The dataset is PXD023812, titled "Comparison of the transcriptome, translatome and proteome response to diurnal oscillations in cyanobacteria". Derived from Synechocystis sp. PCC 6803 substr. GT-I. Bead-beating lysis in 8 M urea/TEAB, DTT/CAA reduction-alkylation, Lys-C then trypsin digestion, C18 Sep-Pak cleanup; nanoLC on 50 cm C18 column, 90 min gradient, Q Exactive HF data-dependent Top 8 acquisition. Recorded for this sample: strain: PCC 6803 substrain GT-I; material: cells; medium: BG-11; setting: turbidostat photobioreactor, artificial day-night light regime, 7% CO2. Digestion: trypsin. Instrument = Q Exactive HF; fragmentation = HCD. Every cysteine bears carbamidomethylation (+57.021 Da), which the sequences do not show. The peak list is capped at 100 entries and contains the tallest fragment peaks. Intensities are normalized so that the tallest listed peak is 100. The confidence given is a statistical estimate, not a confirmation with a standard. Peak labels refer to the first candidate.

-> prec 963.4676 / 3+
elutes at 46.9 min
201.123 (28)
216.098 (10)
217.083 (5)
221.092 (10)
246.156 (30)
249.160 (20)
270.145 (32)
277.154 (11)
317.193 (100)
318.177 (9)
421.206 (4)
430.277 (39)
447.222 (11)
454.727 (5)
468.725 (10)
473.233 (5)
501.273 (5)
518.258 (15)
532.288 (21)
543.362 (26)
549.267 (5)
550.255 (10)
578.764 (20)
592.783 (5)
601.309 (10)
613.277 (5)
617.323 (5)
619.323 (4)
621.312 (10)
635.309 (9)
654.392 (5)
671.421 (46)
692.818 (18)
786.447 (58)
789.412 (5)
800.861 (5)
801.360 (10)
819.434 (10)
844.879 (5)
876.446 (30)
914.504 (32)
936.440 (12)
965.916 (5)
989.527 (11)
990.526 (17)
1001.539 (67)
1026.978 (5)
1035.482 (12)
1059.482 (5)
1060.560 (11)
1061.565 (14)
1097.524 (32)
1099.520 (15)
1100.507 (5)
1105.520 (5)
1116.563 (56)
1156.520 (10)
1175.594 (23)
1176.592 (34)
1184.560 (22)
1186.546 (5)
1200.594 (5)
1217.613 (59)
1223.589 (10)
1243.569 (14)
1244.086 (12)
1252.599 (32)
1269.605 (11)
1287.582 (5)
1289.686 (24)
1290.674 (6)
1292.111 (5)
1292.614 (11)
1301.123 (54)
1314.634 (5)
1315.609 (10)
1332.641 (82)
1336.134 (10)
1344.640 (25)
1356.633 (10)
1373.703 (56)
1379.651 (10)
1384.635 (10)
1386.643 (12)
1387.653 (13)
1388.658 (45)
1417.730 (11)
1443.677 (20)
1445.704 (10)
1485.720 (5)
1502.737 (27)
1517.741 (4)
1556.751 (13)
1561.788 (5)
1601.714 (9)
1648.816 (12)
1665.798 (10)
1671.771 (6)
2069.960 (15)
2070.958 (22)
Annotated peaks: 201.123: b2, 216.098: int(SQ), 217.083: int(DT), 221.092: int(YG), 246.156: y2, 270.145: b3-H2O, 317.193: y3, 430.277: y4, 501.273: y9++, 532.288: int(PPVTH), 543.362: y5, 654.392: y6-NH3, 671.421: y6, 786.447: y7, 819.434: b8, 914.504: y8, 1001.539: y9, 1026.978: y18-NH3++, 1035.482: y18++, 1116.563: y10, 1200.594: y11-NH3, 1217.613: y11, 1223.589: b11, 1244.086: y22-NH3++, 1252.599: y22++, 1292.111: y23-H2O++, 1292.614: y23-NH3++, 1301.123: y23++, 1314.634: y12-H2O, 1315.609: y12-NH3, 1332.641: y12, 1336.134: y24-NH3++, 1344.640: y24++, 1379.651: y25-NH3++, 1386.643: b12, 1387.653: b12 isotope, 1443.677: b13, 1485.720: y14-NH3, 1502.737: y14, 1556.751: b14, 1665.798: y15, 1671.771: b15, 2069.960: y18, 2070.958: y18 isotope
Call: ISSPPVTHPCFYGIDTDSQDQLIAAR
Confidence: 0.99
Mods: only the fixed ones | Calculated monoisotopic mass: 2887.3811 Da | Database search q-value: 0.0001 | From protein: Amidophosphoribosyltransferase (purF, Q55621) | Residues: 407-432 | Taxon: Synechocystis sp. | Precursor neutral mass: 2887.381 Da